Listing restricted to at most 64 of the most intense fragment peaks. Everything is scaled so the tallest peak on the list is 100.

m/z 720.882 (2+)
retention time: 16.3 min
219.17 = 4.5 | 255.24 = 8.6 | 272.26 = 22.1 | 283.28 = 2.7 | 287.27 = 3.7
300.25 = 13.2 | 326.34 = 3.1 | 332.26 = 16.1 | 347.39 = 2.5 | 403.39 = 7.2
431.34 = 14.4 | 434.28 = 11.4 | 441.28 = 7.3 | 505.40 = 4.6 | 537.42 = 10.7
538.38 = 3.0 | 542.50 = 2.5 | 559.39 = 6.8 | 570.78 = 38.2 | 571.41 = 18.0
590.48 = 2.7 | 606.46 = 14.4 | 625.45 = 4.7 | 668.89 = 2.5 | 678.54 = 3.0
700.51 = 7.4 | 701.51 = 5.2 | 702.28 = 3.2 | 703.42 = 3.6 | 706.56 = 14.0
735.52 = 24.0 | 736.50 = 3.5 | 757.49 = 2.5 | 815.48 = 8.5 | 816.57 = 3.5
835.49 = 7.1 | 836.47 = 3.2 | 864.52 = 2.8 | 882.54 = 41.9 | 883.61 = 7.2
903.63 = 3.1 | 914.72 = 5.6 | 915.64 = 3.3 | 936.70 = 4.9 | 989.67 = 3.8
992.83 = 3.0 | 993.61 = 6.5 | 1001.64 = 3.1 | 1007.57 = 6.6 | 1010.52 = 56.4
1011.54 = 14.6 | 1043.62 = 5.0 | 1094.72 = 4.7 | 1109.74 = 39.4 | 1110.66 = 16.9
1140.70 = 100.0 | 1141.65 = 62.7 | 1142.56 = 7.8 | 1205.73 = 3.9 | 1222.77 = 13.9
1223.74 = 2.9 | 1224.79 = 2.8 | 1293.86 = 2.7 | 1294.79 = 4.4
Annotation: 347.39 y3 +EAK; 434.28 y4 +S; 505.40 y5 +A; 606.46 y6 +T; 735.52 y7 +E; 882.54 y8 +F; 1010.52 y9 +Q; 1109.74 y10 +V; 1222.77 y11 +I; 1293.86 y12 +A; 219.17 b2 +FA; 332.26 b3 +I; 431.34 b4 +V; 559.39 b5 +Q; 706.56 b6 +F; 835.49 b7 +E; 936.70 b8 +T; 1007.57 b9 +A; 1094.72 b10 +S; 1223.74 b11 +E; 1294.79 b12 +A; 864.52 y8-18; 993.61 y9-17; 542.50 b5-17; 989.67 b9-18; 403.39 a4; 678.54 a6; 736.50 y7 iso1; 836.47 b7 iso1; 883.61 y8 iso1; 1011.54 y9 iso1; 1110.66 y10 iso1; 1224.79 b11 iso1
Putative peptide: FAIVQFETASEAK - 90%
Mods: none | Observed mass: 1439.749 Da | Stretches of unproven order: none

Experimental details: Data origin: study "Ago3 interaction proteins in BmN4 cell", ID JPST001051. Sample: Bombyx mori. Sample details: strain: BmN4; material: cell lysate; extract: anti-Ago3 immunoprecipitate. Cleavage enzyme: trypsin. MS instrument: LTQ Orbitrap Velos | fragmentation: CID. MS2 resolution: low (0.5 m/z tolerance).